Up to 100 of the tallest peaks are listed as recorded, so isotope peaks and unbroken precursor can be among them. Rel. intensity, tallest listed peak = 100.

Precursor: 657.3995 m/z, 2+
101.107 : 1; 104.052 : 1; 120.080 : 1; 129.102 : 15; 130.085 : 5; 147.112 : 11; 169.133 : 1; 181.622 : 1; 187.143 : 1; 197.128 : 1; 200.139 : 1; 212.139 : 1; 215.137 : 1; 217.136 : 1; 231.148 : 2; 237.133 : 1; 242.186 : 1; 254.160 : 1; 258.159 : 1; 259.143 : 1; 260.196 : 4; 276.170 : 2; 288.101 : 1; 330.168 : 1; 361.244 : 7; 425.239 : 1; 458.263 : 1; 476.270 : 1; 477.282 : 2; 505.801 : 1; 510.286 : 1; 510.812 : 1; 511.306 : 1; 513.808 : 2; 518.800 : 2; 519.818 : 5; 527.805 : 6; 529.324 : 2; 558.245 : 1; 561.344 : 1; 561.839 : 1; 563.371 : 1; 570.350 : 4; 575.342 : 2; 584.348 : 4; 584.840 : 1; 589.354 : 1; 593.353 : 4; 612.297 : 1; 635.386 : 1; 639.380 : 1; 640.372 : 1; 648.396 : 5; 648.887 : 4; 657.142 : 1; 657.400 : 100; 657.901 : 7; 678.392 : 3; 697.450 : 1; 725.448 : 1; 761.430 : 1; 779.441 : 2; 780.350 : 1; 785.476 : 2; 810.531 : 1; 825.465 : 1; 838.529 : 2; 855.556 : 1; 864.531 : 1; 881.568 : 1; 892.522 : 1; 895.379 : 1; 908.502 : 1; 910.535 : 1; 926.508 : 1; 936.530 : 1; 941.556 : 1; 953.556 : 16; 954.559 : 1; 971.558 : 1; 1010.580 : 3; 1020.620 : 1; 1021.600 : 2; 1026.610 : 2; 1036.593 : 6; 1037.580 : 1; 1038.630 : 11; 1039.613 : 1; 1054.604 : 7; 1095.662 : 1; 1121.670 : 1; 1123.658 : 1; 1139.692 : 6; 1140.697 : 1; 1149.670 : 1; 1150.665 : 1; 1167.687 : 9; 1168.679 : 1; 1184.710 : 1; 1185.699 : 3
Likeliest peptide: KFPRPVLDTLK, probability 0.99
Modifications: none
Chemical formula: C62H104N16O15
Cleavages seen: 8 of 10
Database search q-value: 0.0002
Organism: Arabidopsis thaliana
Precursor neutral mass: 1312.784 Da
Termini: one end was not made by the enzyme
Order not fixed by the main ion series: P3-R4, P5-V6
Ion assignments:
m/z 101.11: a1
m/z 120.08: imm F
m/z 129.10: y1-H2O
m/z 130.09: y1-NH3
m/z 147.11: y1
m/z 169.13: int(PV-CO)
m/z 187.14: int(TL-CO)
m/z 197.13: int(PV)
m/z 215.14: int(TL)
m/z 242.19: y2-H2O
m/z 254.16: int(PR)
m/z 258.16: b2-H2O
m/z 259.14: b2-NH3
m/z 260.20: y2
m/z 276.17: b2
m/z 330.17: int(LDT)
m/z 361.24: y3
m/z 425.24: int(PVLD)
m/z 458.26: y4-H2O
m/z 476.27: y4
m/z 477.28: b8^2
m/z 510.81: y9-H2O^2
m/z 518.80: b9-H2O^2
m/z 519.82: y9^2
m/z 527.81: b9^2
m/z 529.32: b4
m/z 575.34: b10-H2O^2
m/z 584.35: b10^2
m/z 584.84: y10-NH3^2
m/z 589.35: y5
m/z 593.35: y10^2
m/z 648.40: parent-H2O^2
m/z 648.89: parent-NH3^2
m/z 657.40: parent^2
m/z 657.90: parent^2 M+1
m/z 678.39: int(PRPVLD)
m/z 697.45: a6
m/z 725.45: b6
m/z 785.48: y7
m/z 810.53: a7
m/z 838.53: b7
m/z 936.53: b8-NH3
m/z 953.56: b8
m/z 954.56: b8 M+1
m/z 1020.62: y9-H2O
m/z 1021.60: y9-NH3
m/z 1026.61: a9
m/z 1036.59: b9-H2O
m/z 1037.58: b9-NH3
m/z 1038.63: y9
m/z 1054.60: b9
m/z 1139.69: a10
m/z 1140.70: a10 M+1
m/z 1149.67: b10-H2O
m/z 1150.67: b10-H2O M+1
m/z 1167.69: b10
m/z 1185.70: y10

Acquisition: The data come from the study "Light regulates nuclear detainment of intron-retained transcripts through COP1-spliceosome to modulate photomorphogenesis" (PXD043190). Taxon: Arabidopsis thaliana. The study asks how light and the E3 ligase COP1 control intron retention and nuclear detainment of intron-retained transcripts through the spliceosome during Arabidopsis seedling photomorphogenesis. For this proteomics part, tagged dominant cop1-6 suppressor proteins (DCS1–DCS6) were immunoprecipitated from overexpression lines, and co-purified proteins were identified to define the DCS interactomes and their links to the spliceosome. Experimental condition: genotype: DCS2 overexpression (YFP tag); treatment: immunoprecipitation bait DCS2 (YFP tag). The peptides result from digestion with trypsin. The instrument in this experiment was Orbitrap Fusion; ions were fragmented by HCD.